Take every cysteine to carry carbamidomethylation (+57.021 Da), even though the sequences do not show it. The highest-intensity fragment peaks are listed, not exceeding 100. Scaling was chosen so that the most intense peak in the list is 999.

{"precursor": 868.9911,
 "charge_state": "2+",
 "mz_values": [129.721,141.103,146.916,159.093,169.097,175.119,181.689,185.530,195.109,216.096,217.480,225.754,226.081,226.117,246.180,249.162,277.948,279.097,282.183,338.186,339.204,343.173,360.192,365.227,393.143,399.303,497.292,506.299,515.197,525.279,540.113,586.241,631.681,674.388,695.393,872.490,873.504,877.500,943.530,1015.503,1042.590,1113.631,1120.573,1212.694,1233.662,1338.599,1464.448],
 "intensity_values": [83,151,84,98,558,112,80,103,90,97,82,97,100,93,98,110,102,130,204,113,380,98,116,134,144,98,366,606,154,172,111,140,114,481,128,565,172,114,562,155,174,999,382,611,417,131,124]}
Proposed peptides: {"PALGWVAVAPTPAPYVK": "99%"}
Elemental formula: C85H129N19O20
Calculated monoisotopic mass: 1735.9661 Da
Error: +0.9 ppm
Share of listed intensity explained: 58%
Bond coverage: 11 of 16
Neutral mass: 1735.968 Da
Residues whose order the peaks leave open: P1-A2, P10-T11, P12-A13, P14-Y15, V16-K17
Peak annotations:
ion	m/z
y2	246.180
y4	506.299
y6	674.388
y8	872.490
y9	943.530
y10	1042.590
y11	1113.631
y12	1212.694
b2	169.097
b3	282.183
b4	339.204
b5	525.279
b7	695.393
a2	141.103
PYV internal	360.192
immonium W	159.093

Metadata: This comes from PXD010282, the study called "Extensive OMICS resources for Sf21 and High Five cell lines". Species listed for the study: Spodoptera frugiperda and Trichoplusia ni. Sample conditions: strain: High Five; material: cells; extract: tryptic peptides, high pH reversed-phase prefractionated; method: MaxQuant Andromeda peak list, HCD FTMS. Protein digestion was performed with trypsin. These are deconvoluted peaks, so an ion of higher charge, the precursor included, can appear at its 1+ m/z.